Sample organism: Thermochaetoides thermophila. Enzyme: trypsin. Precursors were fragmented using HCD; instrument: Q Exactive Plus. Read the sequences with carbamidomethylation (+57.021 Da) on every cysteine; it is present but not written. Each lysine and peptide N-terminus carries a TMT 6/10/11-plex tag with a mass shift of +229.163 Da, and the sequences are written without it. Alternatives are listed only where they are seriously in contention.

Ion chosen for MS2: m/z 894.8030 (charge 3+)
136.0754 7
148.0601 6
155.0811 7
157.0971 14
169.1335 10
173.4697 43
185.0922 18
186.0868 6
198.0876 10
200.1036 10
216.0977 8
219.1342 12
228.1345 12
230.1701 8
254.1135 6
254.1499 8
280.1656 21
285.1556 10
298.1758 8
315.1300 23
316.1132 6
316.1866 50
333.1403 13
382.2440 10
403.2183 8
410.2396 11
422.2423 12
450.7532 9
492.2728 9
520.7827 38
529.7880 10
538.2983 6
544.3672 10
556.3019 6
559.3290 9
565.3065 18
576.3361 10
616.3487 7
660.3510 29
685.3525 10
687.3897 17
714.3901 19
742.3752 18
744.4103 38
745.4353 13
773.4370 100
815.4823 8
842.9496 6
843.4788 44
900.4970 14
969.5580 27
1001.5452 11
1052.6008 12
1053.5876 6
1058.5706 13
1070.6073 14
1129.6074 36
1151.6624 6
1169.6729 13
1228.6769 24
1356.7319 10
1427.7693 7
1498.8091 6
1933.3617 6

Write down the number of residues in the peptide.
Residue count: 28.

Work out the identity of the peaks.
y1 (148.0601), y3 (333.1403), y7 (685.3525), y8 (742.3752), b3 (559.3290), b4 (616.3487), b5 (687.3897), b6 (744.4103), b7 (843.4788), b8 (900.4970), b9 (1001.5452), b10 (1058.5706), b11 (1129.6074), b12 (1228.6769), b13 (1356.7319), b14 (1427.7693), b15 (1498.8091), y3-H2O (315.1300), y3-NH3 (316.1132), a7 (815.4823), int GAG (186.0868), int GTG-H2O (198.0876), int GTG (216.0977), int AGV (228.1345), int VGP (254.1499), int GVQ (285.1556), int PVGVQG (538.2983), intact tag (230.1701)

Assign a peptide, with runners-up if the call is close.
EVTGAGVGTGAVQAAQGGTVGPVGVQGE (almost certain)

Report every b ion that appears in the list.
b3, b4, b5, b6, b7, b8, b9, b10, b11, b12, b13, b14 and b15.

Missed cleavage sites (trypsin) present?
No.